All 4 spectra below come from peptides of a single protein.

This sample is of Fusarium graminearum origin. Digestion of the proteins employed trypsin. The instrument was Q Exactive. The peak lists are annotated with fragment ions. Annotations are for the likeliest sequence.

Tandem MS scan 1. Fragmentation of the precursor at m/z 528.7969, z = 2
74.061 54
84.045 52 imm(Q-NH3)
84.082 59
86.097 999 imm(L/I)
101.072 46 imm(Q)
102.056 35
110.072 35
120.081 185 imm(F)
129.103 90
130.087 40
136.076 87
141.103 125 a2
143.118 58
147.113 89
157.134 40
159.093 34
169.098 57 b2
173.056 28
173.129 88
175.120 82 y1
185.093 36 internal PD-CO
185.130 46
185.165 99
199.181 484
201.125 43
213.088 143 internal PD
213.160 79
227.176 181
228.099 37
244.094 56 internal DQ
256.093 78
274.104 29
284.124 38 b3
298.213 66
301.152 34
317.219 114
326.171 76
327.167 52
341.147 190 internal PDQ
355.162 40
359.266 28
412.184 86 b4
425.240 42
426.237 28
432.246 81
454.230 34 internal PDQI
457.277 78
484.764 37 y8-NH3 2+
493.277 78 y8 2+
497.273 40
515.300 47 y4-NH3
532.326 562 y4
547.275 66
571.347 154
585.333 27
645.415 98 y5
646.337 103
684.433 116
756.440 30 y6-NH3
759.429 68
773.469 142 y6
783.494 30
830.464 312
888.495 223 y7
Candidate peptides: {"APDQIPLFR": "99%"}

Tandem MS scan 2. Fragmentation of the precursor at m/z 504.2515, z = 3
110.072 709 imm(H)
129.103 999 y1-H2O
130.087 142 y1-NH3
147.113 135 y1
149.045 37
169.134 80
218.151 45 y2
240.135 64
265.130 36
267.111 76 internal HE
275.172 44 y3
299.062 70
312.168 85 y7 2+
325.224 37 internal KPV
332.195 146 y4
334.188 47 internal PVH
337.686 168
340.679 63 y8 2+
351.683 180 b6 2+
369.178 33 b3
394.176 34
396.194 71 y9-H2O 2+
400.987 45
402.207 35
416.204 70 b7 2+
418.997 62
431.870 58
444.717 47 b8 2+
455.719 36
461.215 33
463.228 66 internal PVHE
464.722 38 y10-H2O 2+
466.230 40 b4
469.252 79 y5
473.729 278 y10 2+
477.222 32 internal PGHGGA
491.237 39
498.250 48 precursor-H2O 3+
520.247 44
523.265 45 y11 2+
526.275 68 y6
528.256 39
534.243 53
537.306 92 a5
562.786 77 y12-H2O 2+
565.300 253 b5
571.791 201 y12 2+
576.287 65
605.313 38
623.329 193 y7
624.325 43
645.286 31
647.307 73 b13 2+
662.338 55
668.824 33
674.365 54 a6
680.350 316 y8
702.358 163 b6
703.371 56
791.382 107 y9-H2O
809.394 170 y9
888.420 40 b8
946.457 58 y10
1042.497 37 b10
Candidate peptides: {"[Gln->pyro-Glu]-QEKPVHEGPGHGGAK": "99%"}

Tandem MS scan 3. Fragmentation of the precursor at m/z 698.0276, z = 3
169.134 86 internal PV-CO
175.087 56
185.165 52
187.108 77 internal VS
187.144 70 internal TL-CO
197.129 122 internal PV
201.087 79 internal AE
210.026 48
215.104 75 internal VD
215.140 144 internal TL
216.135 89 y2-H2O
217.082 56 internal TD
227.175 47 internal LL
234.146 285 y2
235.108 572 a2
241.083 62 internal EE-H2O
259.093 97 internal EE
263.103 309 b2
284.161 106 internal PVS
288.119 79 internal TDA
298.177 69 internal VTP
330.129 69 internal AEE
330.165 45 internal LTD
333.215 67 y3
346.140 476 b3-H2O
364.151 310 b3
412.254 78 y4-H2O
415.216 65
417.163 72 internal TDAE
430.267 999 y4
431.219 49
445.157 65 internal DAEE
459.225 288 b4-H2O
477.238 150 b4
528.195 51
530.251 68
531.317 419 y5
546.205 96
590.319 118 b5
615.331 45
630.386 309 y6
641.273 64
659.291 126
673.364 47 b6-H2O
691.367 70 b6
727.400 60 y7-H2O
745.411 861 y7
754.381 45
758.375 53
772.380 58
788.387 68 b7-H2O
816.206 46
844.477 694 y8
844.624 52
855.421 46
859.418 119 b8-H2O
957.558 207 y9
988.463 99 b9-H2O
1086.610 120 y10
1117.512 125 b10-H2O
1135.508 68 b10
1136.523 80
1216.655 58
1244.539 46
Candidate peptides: {"DFTLLTDAEEIVDVTPVSK": "99%"}

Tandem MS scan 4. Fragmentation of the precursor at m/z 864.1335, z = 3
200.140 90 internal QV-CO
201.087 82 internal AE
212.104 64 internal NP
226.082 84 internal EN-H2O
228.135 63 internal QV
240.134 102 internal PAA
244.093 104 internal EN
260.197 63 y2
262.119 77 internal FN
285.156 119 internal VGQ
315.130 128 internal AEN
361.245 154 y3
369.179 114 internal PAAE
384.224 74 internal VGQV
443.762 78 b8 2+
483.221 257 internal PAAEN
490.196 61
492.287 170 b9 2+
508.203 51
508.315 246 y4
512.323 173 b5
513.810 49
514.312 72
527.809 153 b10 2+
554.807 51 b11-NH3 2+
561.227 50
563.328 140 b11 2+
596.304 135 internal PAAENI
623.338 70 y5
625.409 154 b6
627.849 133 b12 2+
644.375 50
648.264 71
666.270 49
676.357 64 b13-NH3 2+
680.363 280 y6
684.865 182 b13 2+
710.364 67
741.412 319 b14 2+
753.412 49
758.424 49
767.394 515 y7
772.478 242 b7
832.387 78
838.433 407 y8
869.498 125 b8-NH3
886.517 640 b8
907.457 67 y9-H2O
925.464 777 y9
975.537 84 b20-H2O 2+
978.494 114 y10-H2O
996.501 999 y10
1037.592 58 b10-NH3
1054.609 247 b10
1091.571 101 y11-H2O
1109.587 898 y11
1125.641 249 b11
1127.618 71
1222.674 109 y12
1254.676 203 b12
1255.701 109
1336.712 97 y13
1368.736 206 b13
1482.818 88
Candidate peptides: {"KVGQVLFNPAAENILASASGDFTIK": "99%"}

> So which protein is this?
Coronin (FUG_LOCUS122050, A0A4U9FBQ7, Gibberella zeae).

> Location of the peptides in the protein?
APDQIPLFR (70-78), DFTLLTDAEEIVDVTPVSK (122-140), KVGQVLFNPAAENILASASGDFTIK (147-171), QEKPVHEGPGHGGAK (218-232).

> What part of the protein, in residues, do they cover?
Covered residues: 68/602 (11%).